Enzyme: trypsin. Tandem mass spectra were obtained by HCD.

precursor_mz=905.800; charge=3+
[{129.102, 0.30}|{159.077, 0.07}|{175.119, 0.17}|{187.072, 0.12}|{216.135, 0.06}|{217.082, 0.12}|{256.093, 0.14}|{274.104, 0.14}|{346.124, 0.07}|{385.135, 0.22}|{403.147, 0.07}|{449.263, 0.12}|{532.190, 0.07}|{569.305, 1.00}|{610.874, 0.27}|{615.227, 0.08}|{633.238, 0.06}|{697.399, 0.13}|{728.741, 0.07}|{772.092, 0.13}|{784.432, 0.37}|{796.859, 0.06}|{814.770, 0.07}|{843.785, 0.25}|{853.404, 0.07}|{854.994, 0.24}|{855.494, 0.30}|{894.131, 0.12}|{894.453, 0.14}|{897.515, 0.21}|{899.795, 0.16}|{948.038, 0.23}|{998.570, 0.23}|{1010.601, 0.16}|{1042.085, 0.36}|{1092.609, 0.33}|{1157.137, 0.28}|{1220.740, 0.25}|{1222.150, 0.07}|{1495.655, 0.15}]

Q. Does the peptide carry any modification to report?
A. No, nothing to report.

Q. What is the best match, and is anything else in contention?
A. DASEETSTSVMQKTPIILSKPPAER
Probability correct: 0.99

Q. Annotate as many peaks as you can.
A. [(569.31, "y5"), (784.43, "y7"), (1042.09, "y19^2"), (1092.61, "y20^2"), (855.49, "y15^2 iso1"), (1157.14, "y21^2"), (610.87, "y11^2"), (1220.74, "y11"), (843.79, "y23^3"), (854.99, "y15^2"), (998.57, "y18^2"), (948.04, "y17^2"), (385.14, "b4-H2O"), (897.52, "y8"), (175.12, "y1"), (899.80, "precursor-H2O^3"), (1010.60, "y9"), (1495.66, "b14"), (256.09, "b3-H2O"), (274.10, "b3"), (697.40, "y6"), (187.07, "b2"), (217.08, "internal SE"), (449.26, "y8^2"), (615.23, "b6-H2O"), (346.12, "internal SEE"), (853.40, "b16^2"), (403.15, "b4"), (814.77, "y22^3"), (532.19, "b5"), (159.08, "a2"), (633.24, "b6"), (796.86, "b15^2"), (216.14, "internal SK")]